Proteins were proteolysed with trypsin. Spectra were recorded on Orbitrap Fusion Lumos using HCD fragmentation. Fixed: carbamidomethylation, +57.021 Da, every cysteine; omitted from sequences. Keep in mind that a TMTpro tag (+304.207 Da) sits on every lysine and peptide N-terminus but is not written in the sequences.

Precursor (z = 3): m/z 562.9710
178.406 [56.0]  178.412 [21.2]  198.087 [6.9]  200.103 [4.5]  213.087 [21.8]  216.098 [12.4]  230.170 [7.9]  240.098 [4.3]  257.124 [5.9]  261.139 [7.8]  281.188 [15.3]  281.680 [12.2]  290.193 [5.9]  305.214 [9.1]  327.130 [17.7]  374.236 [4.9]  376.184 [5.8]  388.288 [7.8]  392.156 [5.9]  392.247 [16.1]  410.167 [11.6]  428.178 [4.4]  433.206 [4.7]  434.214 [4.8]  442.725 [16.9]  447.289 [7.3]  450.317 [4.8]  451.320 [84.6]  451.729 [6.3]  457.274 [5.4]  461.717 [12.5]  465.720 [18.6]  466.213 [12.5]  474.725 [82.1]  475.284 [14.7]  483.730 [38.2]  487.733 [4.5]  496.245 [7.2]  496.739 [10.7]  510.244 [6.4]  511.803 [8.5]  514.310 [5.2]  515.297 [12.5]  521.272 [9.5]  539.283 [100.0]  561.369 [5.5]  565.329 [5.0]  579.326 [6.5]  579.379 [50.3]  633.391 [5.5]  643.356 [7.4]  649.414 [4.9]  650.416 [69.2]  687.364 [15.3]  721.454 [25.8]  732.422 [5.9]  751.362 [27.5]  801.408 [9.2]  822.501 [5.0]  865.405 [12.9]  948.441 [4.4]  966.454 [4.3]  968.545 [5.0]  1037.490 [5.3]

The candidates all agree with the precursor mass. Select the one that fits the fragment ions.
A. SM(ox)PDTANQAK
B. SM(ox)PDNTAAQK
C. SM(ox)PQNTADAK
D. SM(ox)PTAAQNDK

B
Ion matches (b and y): 6 for A, 12 for B, 3 for C and 3 for D.

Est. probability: 0.99
Interpreted peaks: int. NT-18 198.087 | int. AQ 200.103 | int. PD 213.087 | int. NT 216.098 | y2-17(2+) 281.680 | y2(2+) 290.193 | tag ion 305.214 | int. PDN 327.130 | b1 392.247 | int. PDNT 428.178 | y1 451.320 | b2-64 475.284 | b2-18 521.272 | b2 539.283 | y2-18 561.369 | y2 579.379 | y3-17 633.391 | y3 650.416 | b4-64 687.364 | y4 721.454 | b4 751.362 | b5-64 801.408 | y5 822.501 | b5 865.405 | b6-18 948.441 | b6 966.454 | b7 1037.490